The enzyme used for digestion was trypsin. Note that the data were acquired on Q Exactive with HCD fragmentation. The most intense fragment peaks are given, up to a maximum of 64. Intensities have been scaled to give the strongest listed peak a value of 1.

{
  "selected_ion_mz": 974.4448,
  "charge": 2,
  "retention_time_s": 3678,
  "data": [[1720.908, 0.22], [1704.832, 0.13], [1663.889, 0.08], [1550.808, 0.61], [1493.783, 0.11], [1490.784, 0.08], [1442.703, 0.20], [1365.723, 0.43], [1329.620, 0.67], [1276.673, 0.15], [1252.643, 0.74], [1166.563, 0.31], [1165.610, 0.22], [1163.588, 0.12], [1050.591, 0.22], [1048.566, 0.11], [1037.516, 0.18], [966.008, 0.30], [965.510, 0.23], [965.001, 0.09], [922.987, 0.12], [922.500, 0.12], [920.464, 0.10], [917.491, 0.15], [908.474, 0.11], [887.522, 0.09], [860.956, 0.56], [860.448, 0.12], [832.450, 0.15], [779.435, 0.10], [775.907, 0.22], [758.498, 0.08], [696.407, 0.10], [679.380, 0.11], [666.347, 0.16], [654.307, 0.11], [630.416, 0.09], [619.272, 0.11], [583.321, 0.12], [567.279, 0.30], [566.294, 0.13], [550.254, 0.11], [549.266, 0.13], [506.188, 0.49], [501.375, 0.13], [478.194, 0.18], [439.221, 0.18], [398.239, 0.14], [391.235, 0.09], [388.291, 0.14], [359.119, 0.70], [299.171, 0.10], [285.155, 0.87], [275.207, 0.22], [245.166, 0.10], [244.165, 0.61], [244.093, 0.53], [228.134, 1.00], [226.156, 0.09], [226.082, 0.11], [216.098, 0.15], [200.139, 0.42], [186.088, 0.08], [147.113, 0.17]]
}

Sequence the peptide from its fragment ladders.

Precursor m/z = 974.4448, charge = 2+, neutral mass = 1946.875 Da.

The y-ion series, read from the C-terminus, with a start of 19.018 (water plus a proton):
y1 147.113: +128.095 = K
y3 439.221: +292.108 = a gap that fits E + Y (order open)
y4 567.279: +128.058 = Q
y5 666.347: +99.068 = V
y6 779.435: +113.088 = L/I
y7 908.474: +129.039 = E
y8 1037.516: +129.042 = E
y9 1166.563: +129.047 = E
y10 1329.620: +163.057 = Y
y11 1442.703: +113.083 = L/I
From the final y ion to the whole peptide (MH+): 505.18 = residues left unassigned

b ions in order from the N-terminus, measured from a proton (1.007):
b2 244.093: +243.086 = a gap that fits D + Q, or E + N, or G + W (order open)
b3 359.119: +115.026 = D
b4 506.188: +147.069 = F
b5 619.272: +113.084 = L/I

Together the steps give [gap 243.086]DFLYEEELVQ[gap 292.108]K, with each open stretch written as its mass. Any L could be I.

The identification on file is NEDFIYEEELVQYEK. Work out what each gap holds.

NE weighs 243.086, for the gap of 243.086.
YE weighs 292.106, for the gap of 292.108.
Peptide mass: 1946.879 Da (calculated).

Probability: 99%
Ion assignments: 359.119 = b3+; 1329.620 = y10+; 244.093 = b2+; 506.188 = b4+; 1166.563 = y9+; 567.279 = y4+; 1442.703 = y11+; 1037.516 = y8+; 439.221 = y3+; 478.194 = a4+; 147.113 = y1+; 666.347 = y5+; 216.098 = a2+; 549.266 = y4-H2O+; 226.082 = b2-H2O+; 908.474 = y7+; 550.254 = y4-NH3+; 619.272 = b5+; 779.435 = y6+
Further peaks fit a co-eluting peptide: LNTQDVLDKAEELSFPK, charge 2, m/z 974.01; its peaks: 228.134 = b2+; 244.165 = y2+; 391.235 = y3+; 1048.566 = y9+; 1163.588 = y10+; 1276.673 = y11+; 1490.784 = y13+